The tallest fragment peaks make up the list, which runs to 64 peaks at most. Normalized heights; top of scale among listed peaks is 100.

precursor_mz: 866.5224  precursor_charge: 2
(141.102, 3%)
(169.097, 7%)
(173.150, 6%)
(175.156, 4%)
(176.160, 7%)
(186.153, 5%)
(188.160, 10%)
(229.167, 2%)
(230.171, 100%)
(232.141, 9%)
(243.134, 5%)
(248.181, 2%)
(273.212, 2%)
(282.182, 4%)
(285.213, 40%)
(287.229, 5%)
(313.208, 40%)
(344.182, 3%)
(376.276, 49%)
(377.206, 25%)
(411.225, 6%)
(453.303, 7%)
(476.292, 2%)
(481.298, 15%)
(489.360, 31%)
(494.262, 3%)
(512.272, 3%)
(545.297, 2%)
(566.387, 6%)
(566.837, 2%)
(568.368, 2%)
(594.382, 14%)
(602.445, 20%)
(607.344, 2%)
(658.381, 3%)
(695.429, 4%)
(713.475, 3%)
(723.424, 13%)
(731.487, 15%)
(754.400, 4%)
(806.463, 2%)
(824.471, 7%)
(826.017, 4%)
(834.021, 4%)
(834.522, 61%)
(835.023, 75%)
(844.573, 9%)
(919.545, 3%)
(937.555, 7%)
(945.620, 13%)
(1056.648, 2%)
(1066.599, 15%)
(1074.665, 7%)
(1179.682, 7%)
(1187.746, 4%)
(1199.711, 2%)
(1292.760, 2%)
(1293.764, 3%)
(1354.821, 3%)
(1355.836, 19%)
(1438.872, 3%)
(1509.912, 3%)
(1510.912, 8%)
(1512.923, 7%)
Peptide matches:
* [TMT6plex]-M[Oxidation]PALETLEILK[TMT6plex], very strong
Modifications: a TMT 6/10/11-plex tag on the N-terminus, oxidation on M1 and a TMT 6/10/11-plex tag on K11
Elemental formula: C73[13C]8H140N14[15N]2O22S
Monoisotopic mass: 1731.0258 Da
Error: +2.6 ppm
From protein: Pyruvate dehydrogenase phosphatase regulatory subunit, mitochondrial (Pdpr, Q7TSQ8)
Residues: 342-352
Organism: Mus musculus
Stretches of unproven order: P2-A3
Peaks accounted for:
  230.171 whole tag
  282.182 int(PAL)
  344.182 int(LET)
  376.276 y1
  377.206 b1
  411.225 int(PALE)
  481.298 b3-CH4SO
  489.360 y2
  512.272 int(PALET)
  545.297 b3
  594.382 y8^2
  602.445 y3
  658.381 b4
  713.475 y4-H2O
  723.424 b5-CH4SO
  731.487 y4
  824.471 b6-CH4SO
  834.522 prec-CH4SO^2
  835.023 prec-CH4SO^2 iso1
  844.573 y5
  937.555 b7-CH4SO
  945.620 y6
  1056.648 y7-H2O
  1066.599 b8-CH4SO
  1074.665 y7
  1179.682 b9-CH4SO
  1187.746 y8
  1292.760 b10-CH4SO
  1293.764 b10-CH4SO iso1
  1355.836 y10

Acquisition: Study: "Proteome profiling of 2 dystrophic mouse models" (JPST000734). Origin (species): Mus musculus. The digest was prepared with trypsin. Data were collected with HCD fragmentation on Q Exactive.